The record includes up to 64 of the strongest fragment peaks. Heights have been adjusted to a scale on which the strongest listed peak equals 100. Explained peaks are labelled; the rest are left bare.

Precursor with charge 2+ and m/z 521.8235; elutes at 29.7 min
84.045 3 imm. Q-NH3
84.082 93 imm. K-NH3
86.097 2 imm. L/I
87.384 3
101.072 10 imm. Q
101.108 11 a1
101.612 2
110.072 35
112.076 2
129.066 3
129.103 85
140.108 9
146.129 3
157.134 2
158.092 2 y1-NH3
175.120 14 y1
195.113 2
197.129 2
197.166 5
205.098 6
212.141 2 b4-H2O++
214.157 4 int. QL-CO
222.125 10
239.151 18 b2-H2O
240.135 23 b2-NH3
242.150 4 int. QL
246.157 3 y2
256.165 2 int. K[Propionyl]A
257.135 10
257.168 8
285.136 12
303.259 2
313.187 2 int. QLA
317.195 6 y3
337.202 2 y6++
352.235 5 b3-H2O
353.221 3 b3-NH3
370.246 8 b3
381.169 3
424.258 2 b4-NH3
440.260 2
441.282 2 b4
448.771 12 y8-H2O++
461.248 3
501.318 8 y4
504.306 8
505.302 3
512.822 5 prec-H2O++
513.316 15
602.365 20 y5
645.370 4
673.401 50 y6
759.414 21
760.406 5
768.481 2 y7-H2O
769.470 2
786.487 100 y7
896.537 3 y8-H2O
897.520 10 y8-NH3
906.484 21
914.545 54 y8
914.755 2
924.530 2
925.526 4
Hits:
1) KQLATK[Propionyl]AAR (highly likely)
PTMs: propionylation on K6
Molecular formula: C45H83N15O13
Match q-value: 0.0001
Measured neutral mass: 1041.632 Da

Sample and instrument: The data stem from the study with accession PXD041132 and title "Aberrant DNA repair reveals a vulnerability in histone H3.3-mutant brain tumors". Sample source (organism): Homo sapiens. The sample: strain: U2OS; material: cells (histone gel bands from total extract). Digestion: trypsin. Acquired on Q Exactive HF with HCD.